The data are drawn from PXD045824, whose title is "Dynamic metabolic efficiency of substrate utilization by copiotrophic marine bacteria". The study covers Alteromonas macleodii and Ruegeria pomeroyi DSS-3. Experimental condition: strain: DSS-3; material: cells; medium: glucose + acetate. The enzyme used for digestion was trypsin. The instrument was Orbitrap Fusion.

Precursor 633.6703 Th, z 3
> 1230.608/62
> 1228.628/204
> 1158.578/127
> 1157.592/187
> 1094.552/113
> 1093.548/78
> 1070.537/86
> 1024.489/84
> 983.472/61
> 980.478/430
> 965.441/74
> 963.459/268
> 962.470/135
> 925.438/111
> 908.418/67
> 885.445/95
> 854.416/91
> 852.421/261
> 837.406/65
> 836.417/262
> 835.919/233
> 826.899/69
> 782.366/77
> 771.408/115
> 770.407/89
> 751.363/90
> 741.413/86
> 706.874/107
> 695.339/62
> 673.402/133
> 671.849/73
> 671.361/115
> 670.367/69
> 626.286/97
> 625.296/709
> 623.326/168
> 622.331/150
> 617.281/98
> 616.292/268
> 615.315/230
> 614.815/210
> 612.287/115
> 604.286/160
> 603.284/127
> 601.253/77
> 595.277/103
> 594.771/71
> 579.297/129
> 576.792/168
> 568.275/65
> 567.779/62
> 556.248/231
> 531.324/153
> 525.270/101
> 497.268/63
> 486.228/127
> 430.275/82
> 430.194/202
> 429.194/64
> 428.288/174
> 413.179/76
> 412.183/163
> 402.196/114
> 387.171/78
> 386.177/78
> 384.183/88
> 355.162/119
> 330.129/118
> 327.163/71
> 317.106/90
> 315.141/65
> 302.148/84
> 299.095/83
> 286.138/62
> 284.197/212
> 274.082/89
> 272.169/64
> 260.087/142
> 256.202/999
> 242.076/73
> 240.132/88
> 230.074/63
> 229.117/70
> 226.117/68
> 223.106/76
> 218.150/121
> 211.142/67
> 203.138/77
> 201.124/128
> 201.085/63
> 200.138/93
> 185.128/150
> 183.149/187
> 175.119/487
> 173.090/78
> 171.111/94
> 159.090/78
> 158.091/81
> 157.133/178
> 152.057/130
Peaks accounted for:
ion	m/z
y1	175.12
y4	430.28
b2	173.09
b5	430.19
y1-NH3	158.09
b4-H2O	355.16
b5-H2O	412.18
b7-H2O	612.29
a5	402.20
Matches:
* TAEAGSLDKAQLHFALAR, 0.60
Measured neutral mass: 1897.989 Da